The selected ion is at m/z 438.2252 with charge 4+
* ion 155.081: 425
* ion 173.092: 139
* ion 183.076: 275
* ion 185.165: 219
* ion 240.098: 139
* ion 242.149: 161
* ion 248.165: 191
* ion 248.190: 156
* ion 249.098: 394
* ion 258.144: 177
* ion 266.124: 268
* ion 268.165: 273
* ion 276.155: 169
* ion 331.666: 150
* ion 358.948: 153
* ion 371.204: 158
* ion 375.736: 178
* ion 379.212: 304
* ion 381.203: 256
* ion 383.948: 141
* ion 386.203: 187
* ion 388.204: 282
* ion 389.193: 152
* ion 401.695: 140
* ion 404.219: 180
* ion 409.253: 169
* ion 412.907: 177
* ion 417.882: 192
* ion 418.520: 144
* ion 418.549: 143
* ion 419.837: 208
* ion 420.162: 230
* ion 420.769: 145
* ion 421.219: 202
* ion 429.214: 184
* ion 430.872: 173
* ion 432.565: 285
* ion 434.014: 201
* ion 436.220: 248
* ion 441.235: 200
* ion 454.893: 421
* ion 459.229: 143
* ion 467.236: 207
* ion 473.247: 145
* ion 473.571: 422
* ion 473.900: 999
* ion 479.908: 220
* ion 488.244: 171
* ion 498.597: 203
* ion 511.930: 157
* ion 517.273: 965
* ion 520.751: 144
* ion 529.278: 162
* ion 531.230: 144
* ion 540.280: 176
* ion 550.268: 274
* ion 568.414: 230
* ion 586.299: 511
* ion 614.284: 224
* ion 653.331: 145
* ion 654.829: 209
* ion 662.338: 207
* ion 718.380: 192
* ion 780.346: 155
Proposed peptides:
  EAIQHPADEK[GG]LQEK: 0.90
Calculated mass: 1748.8693 Da
Error: +1.4 ppm
Explained intensity: 21%
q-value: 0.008
Protein: CYFIP-related Rac1 interactor B (CYRIB, Q9NUQ9)
Position in protein: 65-78
Taxon: Homo sapiens
Stretches of unproven order: E1-A2, I3-Q4, P6-L11, E13-K14
Peak identities: 173.092 a2 | 183.076 b2-H2O | 258.144 y2-H2O | 276.155 y2 | 386.203 y3-H2O | 388.204 y12++++ | 404.219 y3 | 517.273 y12+++ | 586.299 y9++ | 654.829 y10++

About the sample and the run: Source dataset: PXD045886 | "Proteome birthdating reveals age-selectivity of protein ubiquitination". Taxon: Homo sapiens. Recorded for this sample: treatment: vehicle (DMSO). Cleavage enzyme: trypsin. The fragmentation method was HCD, and the measurements were made on Orbitrap Fusion Lumos.